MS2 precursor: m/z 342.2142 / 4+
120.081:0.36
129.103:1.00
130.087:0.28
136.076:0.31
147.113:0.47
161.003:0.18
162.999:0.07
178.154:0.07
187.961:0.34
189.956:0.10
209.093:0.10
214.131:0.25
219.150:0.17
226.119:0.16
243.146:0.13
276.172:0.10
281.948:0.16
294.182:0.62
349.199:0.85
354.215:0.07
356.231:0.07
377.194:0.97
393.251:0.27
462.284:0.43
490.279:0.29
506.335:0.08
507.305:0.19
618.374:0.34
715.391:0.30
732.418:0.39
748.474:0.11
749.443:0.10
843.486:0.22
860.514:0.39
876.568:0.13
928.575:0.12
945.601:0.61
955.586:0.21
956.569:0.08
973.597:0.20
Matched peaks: Imm-F = 120.08 | y1-18 = 129.10 | y1-17 = 130.09 | Imm-Y = 136.08 | y1 = 147.11 | b2 = 214.13 | int(KN) = 243.15 | y2-18 = 276.17 | y2 = 294.18 | a3 = 349.20 | int(IKN) = 356.23 | b3 = 377.19 | y3 = 393.25 | a4 = 462.28 | b4 = 490.28 | y4 = 506.34 | b5 = 618.37 | b6-17 = 715.39 | b6 = 732.42 | y6 = 748.47 | b7-17 = 843.49 | b7 = 860.51 | y7 = 876.57 | a8 = 945.60 | b8-18 = 955.59 | b8-17 = 956.57 | b8 = 973.60
Proposed peptides:
* RGYIKNKLVFK (99%)
Molecular formula: C65H108N18O14 | Monoisotopic mass: 1364.8292 Da | Precursor error: -1.1 ppm | Intensity explained: 84% | Source protein: Dolichyl-diphosphooligosaccharide--protein glycosyltransferase subunit STT3B (STT3B, Q8TCJ2) | Residues: 806-816 | Order not shown by the fragments: R1-G2

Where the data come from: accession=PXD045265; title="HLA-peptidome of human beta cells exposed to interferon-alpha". The sample was taken from Homo sapiens. Sample details: strain: ECN90 beta-cell line; material: pancreatic beta cells; treatment: interferon-alpha; fraction: even HPLC fractions pool. No enzymatic digestion preceded the measurement of these peptides. Measured on Q Exactive HF.